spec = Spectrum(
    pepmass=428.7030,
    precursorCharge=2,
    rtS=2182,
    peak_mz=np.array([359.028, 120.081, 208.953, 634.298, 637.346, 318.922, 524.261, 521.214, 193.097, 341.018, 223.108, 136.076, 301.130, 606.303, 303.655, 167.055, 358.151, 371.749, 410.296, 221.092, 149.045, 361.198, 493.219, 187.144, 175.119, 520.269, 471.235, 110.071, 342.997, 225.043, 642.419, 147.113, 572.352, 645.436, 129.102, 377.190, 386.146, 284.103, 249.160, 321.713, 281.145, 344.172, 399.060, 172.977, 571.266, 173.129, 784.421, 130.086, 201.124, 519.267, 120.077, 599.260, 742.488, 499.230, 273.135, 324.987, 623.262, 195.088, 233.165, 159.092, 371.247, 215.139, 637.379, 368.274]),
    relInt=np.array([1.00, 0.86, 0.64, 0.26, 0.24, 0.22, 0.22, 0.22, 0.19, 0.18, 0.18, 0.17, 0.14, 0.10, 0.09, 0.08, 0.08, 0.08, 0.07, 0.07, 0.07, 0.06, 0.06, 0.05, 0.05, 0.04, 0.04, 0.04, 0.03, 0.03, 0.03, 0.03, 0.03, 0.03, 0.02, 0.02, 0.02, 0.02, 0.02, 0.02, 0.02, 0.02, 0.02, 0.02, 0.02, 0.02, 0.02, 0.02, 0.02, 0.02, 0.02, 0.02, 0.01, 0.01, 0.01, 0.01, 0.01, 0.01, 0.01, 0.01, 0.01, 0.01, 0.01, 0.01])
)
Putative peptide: YHGYIFG (80%)
Observed mass: 855.391 Da
Annotated peaks: 110.07 [Imm-H], 120.08 [Imm-F], 136.08 [Imm-Y], 223.11 [y2], 273.14 [a2], 301.13 [b2], 358.15 [b3], 471.24 [int. HGYI], 493.22 [a4], 521.21 [b4], 606.30 [a5], 634.30 [b5]

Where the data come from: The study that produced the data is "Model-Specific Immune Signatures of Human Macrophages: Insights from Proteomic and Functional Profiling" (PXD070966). Derived from Homo sapiens. The sample: material: PBMC-derived macrophages; treatment: untreated; time: 48 h; medium: RPMI-1640 with 5% human serum and M-CSF. Enzymatic digestion was performed using trypsin. Recorded with HCD fragmentation (instrument: Orbitrap Exploris 480).